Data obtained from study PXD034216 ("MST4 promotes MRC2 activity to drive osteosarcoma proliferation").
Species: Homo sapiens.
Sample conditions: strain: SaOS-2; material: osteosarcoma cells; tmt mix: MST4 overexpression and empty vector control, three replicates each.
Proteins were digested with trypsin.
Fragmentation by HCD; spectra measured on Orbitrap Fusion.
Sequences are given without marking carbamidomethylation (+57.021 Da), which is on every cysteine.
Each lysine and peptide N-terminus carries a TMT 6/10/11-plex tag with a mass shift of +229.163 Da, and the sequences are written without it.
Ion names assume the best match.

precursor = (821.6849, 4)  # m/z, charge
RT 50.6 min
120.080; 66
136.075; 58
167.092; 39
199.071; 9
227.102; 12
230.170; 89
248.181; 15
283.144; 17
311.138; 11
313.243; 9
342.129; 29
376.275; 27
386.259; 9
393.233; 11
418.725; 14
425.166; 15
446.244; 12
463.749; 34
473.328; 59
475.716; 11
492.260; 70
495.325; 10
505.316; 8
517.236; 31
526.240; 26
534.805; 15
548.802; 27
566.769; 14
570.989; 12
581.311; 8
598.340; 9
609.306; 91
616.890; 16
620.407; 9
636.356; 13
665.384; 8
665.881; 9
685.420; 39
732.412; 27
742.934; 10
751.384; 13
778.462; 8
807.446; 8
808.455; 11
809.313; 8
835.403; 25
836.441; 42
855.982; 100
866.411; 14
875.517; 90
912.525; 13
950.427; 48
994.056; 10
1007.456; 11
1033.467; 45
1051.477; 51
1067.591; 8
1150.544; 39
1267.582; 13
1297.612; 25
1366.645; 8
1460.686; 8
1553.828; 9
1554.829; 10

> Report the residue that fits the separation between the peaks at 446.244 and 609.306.
Gap of 163.062 observed, consistent with residue mass 163.063 for tyrosine (Y).

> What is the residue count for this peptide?
It has 22 residues.

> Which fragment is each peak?
120.080 Imm-F; 136.075 Imm-Y; 227.102 internal PE; 230.170 cleaved tag; 283.144 internal FY-CO; 311.138 internal FY; 342.129 internal PED; 376.275 y1; 446.244 b2; 473.328 y2; 495.325 internal HK; 570.989 y11^3; 581.311 a3; 609.306 b3; 616.890 y7^2; 685.420 y8^2; 742.934 y9^2; 778.462 y5; 835.403 b5; 836.441 internal PEDHK; 855.982 y11^2; 875.517 y6; 912.525 y12^2; 950.427 b6; 994.056 y13^2; 1033.467 b7-H2O; 1051.477 b7; 1067.591 y14^2; 1150.544 b8; 1297.612 b9; 1460.686 b10

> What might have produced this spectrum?
ESYPEDTVFYIPEDHKPGTFPK (0.99)

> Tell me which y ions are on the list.
y1, y2, y5, y6, y7, y8, y9, y11, y12, y13 and y14.

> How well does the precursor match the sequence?
m/z calculated: 821.6837. Resulting error: +1.4 ppm.

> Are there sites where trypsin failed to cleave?
There are none.